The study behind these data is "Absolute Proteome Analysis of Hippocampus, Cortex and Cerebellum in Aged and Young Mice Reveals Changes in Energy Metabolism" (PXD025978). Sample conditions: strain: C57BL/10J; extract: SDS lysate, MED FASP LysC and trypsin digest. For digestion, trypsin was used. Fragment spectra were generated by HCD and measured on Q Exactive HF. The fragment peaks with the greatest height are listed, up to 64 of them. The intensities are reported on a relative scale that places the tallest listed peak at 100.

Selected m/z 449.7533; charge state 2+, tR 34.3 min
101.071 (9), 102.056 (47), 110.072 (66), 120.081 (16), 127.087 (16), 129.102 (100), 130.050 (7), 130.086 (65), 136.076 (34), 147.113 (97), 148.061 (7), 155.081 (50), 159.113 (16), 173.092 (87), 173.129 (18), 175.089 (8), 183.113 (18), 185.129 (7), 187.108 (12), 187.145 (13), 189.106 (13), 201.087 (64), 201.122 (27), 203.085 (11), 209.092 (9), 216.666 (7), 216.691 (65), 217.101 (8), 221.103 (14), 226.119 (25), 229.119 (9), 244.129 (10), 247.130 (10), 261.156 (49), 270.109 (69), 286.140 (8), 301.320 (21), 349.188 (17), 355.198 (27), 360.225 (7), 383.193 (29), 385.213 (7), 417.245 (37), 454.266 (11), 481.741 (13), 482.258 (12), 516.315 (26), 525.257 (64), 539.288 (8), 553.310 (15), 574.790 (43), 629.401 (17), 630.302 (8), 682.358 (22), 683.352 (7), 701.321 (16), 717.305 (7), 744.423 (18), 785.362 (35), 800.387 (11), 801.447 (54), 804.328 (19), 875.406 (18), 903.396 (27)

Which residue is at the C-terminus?
Lysine, written K.

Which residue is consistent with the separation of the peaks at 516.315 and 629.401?
The separation is 113.086, consistent with leucine or isoleucine (L/I) at residue mass 113.084.

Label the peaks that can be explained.
- 147.113: y1 +K
- 261.156: y2 +N
- 360.225: y3 +V
- 417.245: y4 +G
- 516.315: y5 +V
- 629.401: y6 +L
- 744.423: y7 +D
- 801.447: y8 +G
- 155.081: b2 +PG
- 270.109: b3 +D
- 383.193: b4 +L
- 482.258: b5 +V
- 539.288: b6 +G
- 129.102: y1-H2O
- 130.086: y1-NH3
- 244.129: y2-NH3
- 127.087: a2
- 355.198: a4
- 454.266: a5
- 286.140: internal GDL

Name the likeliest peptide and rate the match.
PGDLVGVNK
Match confidence: confident, 99%
Other possibilities: none in contention

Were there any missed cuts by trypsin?
No, none.